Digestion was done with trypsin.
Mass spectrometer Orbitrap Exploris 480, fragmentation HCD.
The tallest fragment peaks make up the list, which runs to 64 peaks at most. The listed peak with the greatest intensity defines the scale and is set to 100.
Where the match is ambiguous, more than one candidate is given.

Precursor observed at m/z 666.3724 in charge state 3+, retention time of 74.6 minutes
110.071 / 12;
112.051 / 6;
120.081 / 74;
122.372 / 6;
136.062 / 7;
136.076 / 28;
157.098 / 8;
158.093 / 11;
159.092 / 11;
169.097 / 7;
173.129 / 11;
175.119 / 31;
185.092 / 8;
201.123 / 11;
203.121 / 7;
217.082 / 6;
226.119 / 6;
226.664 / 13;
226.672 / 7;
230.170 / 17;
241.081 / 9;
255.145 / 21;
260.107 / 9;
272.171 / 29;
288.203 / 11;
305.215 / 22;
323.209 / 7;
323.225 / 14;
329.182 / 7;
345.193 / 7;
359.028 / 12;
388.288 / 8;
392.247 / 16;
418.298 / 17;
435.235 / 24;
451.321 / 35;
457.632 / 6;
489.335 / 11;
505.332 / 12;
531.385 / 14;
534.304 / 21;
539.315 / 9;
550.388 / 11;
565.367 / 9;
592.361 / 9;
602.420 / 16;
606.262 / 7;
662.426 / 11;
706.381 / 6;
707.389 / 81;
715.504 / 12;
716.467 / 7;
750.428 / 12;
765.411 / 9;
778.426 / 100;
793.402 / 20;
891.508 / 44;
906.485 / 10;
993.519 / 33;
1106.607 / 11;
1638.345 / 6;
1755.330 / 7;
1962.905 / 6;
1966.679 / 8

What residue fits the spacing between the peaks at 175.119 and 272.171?
The peaks are 97.052 apart, matching proline (P) with residue mass 97.053.

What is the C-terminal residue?
Arginine (R)

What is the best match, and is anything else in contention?
* (+304.21)-SLSDALISLQMVYPR, 99%

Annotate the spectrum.
- y1, 175.119
- y2, 272.171
- y3, 435.235
- y4, 534.304
- y6, 793.402
- y7, 906.485
- y8, 993.519
- y9, 1106.607
- b1, 392.247
- b2, 505.332
- b3, 592.361
- b4, 707.389
- b5, 778.426
- b6, 891.508
- y1-NH3, 158.093
- y2-NH3, 255.145
- a5, 750.428
- LS-CO internal, 173.129
- LS internal, 201.123
- QM internal, 260.107
- SLQ internal, 329.182
- immonium Y, 136.076
- intact tag, 305.215

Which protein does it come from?
Nck-associated protein 1 (NCKAP1, Q9Y2A7), residues 202 to 216.